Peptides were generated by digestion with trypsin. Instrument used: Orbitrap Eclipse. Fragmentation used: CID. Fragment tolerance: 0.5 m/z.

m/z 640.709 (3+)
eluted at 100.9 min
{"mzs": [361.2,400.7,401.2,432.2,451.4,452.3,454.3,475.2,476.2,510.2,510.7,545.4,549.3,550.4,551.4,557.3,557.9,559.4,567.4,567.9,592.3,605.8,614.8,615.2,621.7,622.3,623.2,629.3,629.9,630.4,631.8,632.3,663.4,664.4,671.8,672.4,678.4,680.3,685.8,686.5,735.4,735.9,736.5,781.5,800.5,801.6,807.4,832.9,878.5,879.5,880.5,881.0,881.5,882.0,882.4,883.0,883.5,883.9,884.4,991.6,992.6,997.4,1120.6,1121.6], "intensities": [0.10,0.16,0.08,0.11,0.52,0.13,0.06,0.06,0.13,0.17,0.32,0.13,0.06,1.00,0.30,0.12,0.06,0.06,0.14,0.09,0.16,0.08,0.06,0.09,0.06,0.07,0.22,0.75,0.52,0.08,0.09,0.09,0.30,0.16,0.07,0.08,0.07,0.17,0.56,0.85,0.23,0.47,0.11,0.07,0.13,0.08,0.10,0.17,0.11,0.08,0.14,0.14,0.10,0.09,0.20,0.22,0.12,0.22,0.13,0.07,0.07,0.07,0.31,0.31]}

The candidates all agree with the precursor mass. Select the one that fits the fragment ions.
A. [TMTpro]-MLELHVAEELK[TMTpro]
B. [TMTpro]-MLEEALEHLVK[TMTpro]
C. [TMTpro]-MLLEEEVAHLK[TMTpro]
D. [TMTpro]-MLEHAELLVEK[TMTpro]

B - [TMTpro]-MLEEALEHLVK[TMTpro].

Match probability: 0.99
Identified fragments: y1 = 451.4 | y2 = 550.4 | y3 = 663.4 | y4 = 800.5 | y4++ = 400.7 | y7++ = 557.3 | y8++ = 622.3 | y9++ = 686.5 | b2 = 549.3 | b3 = 678.4 | b4 = 807.4 | b5 = 878.5 | b6 = 991.6 | b7 = 1120.6 | b8++ = 629.3 | b9++ = 685.8 | b10++ = 735.4 | y1 isotope = 452.3 | y2 isotope = 551.4 | y3 isotope = 664.4 | y4 isotope = 801.6 | b5 isotope = 879.5